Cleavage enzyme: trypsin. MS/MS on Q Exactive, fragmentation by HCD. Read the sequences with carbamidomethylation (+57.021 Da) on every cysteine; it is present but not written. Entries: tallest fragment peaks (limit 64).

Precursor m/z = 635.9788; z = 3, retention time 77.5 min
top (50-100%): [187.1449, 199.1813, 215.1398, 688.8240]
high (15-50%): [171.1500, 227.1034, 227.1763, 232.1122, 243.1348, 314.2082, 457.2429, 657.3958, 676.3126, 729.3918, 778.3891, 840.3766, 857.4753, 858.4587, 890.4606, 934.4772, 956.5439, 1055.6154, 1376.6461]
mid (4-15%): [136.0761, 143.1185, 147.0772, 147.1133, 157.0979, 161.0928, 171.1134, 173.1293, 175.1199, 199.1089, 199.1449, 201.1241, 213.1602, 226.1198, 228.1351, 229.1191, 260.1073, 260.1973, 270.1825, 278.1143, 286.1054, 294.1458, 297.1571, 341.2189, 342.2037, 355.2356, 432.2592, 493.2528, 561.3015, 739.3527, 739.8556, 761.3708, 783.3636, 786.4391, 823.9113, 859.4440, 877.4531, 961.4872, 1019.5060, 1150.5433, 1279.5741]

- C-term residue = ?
  Residue: arginine (R).

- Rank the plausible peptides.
  LIDSTPEMESEIEKER (99%)

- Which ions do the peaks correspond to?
  y1 175.1199, a2 199.1813, b2 227.1763, a3 314.2082, b3 342.2037, y3 432.2592, y4 561.3015, y11(2+) 688.8240, y12(2+) 739.3527, y12(2+) isotope 739.8556, y14(2+) 840.3766, y7 890.4606, y8 1019.5060, y9 1150.5433, y11 1376.6461

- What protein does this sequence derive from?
  ATP synthase-coupling factor 6, mitochondrial (NEMVEDRAFT_v1g248032, A7SY16), residues 63 to 78.

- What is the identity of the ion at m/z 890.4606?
  m/z 890.4606 is labelled y7, which refers to the last 7 residues (SEIEKER), charge 1+.